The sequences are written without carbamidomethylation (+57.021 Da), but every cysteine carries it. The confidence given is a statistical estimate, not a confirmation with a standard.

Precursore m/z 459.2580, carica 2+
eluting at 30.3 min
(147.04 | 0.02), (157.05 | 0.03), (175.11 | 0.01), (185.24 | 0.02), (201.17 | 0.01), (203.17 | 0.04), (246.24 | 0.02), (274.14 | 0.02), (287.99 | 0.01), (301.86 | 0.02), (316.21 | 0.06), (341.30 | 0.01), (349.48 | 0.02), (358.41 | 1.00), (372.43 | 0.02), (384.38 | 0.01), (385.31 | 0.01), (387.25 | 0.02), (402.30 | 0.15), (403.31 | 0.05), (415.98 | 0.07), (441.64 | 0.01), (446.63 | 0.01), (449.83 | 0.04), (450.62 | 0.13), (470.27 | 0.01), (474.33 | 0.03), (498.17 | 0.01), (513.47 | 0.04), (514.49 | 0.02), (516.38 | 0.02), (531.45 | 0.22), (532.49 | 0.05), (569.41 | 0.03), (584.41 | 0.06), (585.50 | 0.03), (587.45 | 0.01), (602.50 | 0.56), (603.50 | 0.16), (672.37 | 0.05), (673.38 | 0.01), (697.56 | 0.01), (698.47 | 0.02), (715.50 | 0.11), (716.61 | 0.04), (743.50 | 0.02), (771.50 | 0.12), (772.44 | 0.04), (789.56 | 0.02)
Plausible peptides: {"SDIAERVK": "99%"}
PTMs: none
Calculated monoisotopic mass: 916.4978 Da
Error: +4.0 ppm
Bonds covered: 7 of 7
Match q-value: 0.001
Protein: Acyl carrier protein AcpP (acpP, Q9RG22)
Residues: 2-9
Organism: Rhizobium leguminosarum
Stretches of unproven order: none
Annotation:
147.04  y1
246.24  y2
402.30  y3
531.45  y4
602.50  y5
301.86  y5++
715.50  y6
358.41  y6++
415.98  y7++
203.17  b2
316.21  b3
387.25  b4
516.38  b5
672.37  b6
771.50  b7
513.47  y4-H2O
584.41  y5-H2O
185.24  b2-H2O
450.62  parent-H2O++
403.31  y3 isotope
532.49  y4 isotope
585.50  y5-H2O isotope
603.50  y5 isotope
673.38  b6 isotope
716.61  y6 isotope
772.44  b7 isotope

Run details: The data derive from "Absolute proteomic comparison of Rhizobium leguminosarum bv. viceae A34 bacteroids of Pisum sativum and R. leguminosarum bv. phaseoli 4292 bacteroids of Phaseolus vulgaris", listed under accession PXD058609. Sample details: material: root nodule bacteroids. Protein digestion was performed with trypsin. Acquisition: CID on LTQ Orbitrap. MS2 resolution: low (0.5 m/z tolerance).